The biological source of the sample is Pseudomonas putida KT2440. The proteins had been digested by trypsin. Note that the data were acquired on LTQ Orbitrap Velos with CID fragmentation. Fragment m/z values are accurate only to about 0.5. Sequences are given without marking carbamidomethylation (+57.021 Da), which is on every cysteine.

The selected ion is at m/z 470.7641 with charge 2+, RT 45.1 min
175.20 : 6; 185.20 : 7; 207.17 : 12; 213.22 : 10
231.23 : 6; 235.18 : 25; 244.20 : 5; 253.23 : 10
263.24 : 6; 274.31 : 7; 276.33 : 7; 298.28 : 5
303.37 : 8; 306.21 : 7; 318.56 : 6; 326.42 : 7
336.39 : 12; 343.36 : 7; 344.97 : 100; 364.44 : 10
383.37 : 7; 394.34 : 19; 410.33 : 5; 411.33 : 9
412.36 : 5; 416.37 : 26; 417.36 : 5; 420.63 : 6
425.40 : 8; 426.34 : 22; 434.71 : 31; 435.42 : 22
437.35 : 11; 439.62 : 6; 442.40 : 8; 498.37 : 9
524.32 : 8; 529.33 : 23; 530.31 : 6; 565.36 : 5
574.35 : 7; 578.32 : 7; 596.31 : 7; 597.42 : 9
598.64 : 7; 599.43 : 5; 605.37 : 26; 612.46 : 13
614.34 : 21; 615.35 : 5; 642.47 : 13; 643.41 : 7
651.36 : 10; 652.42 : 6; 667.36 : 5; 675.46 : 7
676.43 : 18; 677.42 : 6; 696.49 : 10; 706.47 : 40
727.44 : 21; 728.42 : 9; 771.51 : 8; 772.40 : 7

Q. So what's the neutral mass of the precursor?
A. The m/z less the proton mass (1.00728), all multiplied by 2, is 939.514 Da.

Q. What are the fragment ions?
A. y1+ (175.20), a2+ (207.17), b2+ (235.18), y2+ (274.31), y6-H2O++ (344.97), y7++ (435.42), b5-H2O+ (578.32), b5+ (596.31), y5+ (605.37), b6+ (667.36), y6+ (706.47)

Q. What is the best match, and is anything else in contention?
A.
1. AYTFIAVR | confident, 98%

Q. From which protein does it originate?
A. NH(3)-dependent NAD(+) synthetase (nadE, Q88DF6), residues 79 to 86.

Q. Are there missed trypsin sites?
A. No.

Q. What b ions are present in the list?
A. b2, b5 and b6.

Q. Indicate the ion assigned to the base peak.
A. The ion at m/z 344.97 is y6-H2O++, corresponding to the last 6 residues (TFIAVR), charge 2+ after loss of water.